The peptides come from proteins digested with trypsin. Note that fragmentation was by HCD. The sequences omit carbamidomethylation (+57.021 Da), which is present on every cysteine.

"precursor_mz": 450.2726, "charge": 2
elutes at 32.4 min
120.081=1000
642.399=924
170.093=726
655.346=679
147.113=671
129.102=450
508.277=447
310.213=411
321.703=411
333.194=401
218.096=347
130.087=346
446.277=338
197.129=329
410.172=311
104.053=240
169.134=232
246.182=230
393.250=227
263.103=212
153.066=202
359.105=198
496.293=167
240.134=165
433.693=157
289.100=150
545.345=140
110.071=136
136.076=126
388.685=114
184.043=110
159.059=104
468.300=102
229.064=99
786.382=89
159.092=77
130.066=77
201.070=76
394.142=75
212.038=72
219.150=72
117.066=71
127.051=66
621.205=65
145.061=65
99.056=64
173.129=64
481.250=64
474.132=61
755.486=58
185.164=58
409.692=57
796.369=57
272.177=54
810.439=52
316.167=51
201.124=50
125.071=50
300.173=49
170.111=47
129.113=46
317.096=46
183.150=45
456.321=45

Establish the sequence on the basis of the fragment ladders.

The precursor ion at m/z 450.2726 carries charge 2+, so its neutral mass is 898.531 Da.

y fragments, read from the C-terminus, starting with one water and one proton (19.018):
y1 147.113: +128.095 = K
y2 333.194: +186.081 = W
y3 446.277: +113.083 = L/I
y4 545.345: +99.068 = V
y5 642.399: +97.054 = P
y6 755.486: +113.087 = L/I
Going from the last y ion to the whole peptide (MH+): 144.05 = possibly G + S

Partial sequence: [144.05]LPVLWK. L is written for L/I.

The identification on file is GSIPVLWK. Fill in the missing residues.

The gap of 144.05 is GS, calculated 144.053.
Total: 898.528 Da calculated, 898.531 Da from the precursor.

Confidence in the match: 99%
Fragment annotation:
ion	m/z
y1	147.113
y2	333.194
y3	446.277
y4	545.345
y5	642.399
y5²⁺	321.703
y6	755.486
b2	145.061
y1-H2O	129.102
y1-NH3	130.087
y2-NH3	316.167
b2-H2O	127.051
b3-H2O	240.134
a2	117.066
internal-IPV	310.213
internal-PVLW	496.293
Imm-W	159.092
Further peaks fit a co-eluting peptide: NMFDFVK/2 at m/z 450.72, with y2 246.182, y3 393.250, y4 508.277, y5 655.346, y6 786.382